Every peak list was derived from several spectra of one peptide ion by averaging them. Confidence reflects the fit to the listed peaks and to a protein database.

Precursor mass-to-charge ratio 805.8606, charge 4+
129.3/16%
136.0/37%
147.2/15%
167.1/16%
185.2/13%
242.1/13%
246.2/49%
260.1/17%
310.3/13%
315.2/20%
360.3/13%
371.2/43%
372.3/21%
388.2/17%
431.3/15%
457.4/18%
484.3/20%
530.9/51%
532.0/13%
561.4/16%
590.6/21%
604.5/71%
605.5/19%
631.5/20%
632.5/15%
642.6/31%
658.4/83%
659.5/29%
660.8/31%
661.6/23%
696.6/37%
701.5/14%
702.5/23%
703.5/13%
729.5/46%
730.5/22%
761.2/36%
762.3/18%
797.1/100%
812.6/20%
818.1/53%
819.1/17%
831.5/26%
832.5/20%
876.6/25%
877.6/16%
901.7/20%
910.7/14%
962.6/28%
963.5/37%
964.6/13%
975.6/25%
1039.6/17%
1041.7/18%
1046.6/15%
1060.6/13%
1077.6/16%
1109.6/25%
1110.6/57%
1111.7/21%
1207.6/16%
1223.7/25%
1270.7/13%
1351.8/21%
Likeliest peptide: RYMHLTEEFLAEN[Deamidated]PSMC[Carbamidomethyl]AYM[Oxidation]APSLDAR - 99%
Molecular formula: C138H210N36O45S4; Theoretical neutral mass: 3219.4134 Da; Explained intensity: 43%; Protein match: Chalcone synthase C2 (C2, P24825); Protein positions: 72-98; Species: Zea mays; Stretches of unproven order: R1-L5, T6-E8, N13-S15, S23-D25, A26-R27
Assigned peaks: 246.2 -> y2, 457.4 -> y4-NH3 or b7-H2O(2+), 530.9 -> b8(2+), 561.4 -> y5, 604.5 -> b9(2+), 658.4 -> y6, 659.5 -> y6 M+1, 660.8 -> b10(2+), 696.6 -> b11(2+), 701.5 -> b5, 729.5 -> y7, 730.5 -> y7 M+1, 761.2 -> b12(2+), 876.6 -> y8, 877.6 -> y8 M+1, 901.7 -> b15-H2O(2+), 910.7 -> b15(2+), 1039.6 -> y9, 1060.6 -> b8, 1110.6 -> y10, 1111.7 -> y10 M+1, 1207.6 -> b9, 1270.7 -> y11

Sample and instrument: Material from Zea mays was analysed. How were the ions fragmented? By HCD. The fragment scans are low resolution (about ±0.5 m/z).